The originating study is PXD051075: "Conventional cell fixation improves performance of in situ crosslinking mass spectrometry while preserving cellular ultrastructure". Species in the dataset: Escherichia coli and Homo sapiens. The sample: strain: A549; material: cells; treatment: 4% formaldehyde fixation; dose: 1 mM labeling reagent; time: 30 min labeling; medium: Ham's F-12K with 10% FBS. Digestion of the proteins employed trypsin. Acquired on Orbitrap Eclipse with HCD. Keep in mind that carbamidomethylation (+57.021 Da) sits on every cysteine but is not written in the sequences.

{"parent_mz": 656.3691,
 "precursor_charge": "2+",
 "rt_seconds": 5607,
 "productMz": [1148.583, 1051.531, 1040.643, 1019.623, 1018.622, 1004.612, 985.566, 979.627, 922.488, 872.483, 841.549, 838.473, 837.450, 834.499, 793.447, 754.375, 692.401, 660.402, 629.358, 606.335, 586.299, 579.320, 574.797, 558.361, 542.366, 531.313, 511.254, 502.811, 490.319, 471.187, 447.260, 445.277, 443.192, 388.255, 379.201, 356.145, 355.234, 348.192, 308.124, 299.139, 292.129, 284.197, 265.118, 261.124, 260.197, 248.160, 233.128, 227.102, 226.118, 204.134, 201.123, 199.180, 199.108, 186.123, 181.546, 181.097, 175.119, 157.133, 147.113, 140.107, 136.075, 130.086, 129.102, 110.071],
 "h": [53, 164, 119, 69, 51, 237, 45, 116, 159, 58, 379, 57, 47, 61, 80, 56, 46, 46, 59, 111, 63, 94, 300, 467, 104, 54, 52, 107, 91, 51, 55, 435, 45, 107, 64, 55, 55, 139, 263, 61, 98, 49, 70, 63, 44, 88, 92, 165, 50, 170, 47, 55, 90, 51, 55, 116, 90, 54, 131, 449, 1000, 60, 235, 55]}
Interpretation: SGYYK[Propionyl]VLGK[Propionyl]GK
Probability correct: 90%
Lower-ranked matches: none in contention
Modifications: propionylation on K5 and propionylation on K9
Chemical formula: C62H98N14O17
Precursor mass error: +0.2 ppm
Share of listed intensity explained: 55%
Cleavages seen: 7 of 10
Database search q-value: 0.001
Protein: Large ribosomal subunit protein uL15 (RPL27A, P46776)
Location: 106-116
Species: Homo sapiens
Explained peaks: y1-H2O = 129.102 | y1-NH3 = 130.086 | immonium Y = 136.075 | y1 = 147.113 | y2-H2O = 186.123 | y2 = 204.134 | internal-K[Propionyl]V = 284.197 | b3 = 308.124 | internal-YK[Propionyl] = 348.192 | internal-LGK[Propionyl] = 355.234 | y3 = 388.255 | a4 = 443.192 | y4 = 445.277 | internal-YK[Propionyl]V = 447.260 | b4 = 471.187 | y8^2 = 502.811 | internal-YYK[Propionyl] = 511.254 | y5 = 558.361 | b10-NH3^2 = 574.797 | b6 = 754.375 | y7 = 841.549 | y8 = 1004.612